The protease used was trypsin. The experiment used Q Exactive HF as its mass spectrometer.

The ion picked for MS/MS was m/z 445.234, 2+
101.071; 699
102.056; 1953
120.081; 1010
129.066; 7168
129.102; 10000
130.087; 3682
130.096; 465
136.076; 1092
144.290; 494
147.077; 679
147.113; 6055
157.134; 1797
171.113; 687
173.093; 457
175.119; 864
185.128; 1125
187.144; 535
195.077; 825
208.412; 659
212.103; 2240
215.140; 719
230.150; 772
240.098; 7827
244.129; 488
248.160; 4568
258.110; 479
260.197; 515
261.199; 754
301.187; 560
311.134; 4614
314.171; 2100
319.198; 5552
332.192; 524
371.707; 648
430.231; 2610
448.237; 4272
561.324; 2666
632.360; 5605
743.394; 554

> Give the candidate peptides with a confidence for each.
  EQALEATK (0.99)

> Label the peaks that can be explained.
{"101.071": "immonium Q", "102.056": "a(1)", "129.102": "y(1)-18", "130.087": "y(1)-17", "147.113": "y(1)", "157.134": "int(AL-28)", "173.093": "int(AT)", "185.128": "int(AL)", "230.150": "y(2)-18", "240.098": "b(2)-18", "248.160": "y(2)", "258.110": "b(2)", "301.187": "y(3)-18", "311.134": "b(3)-18", "314.171": "int(ALE)", "319.198": "y(3)", "371.707": "y(7)-18^2", "430.231": "y(4)-18", "448.237": "y(4)", "561.324": "y(5)", "632.360": "y(6)", "743.394": "y(7)-17"}

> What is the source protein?
Rhotekin (RTKN, Q9BST9), residues 66 to 73.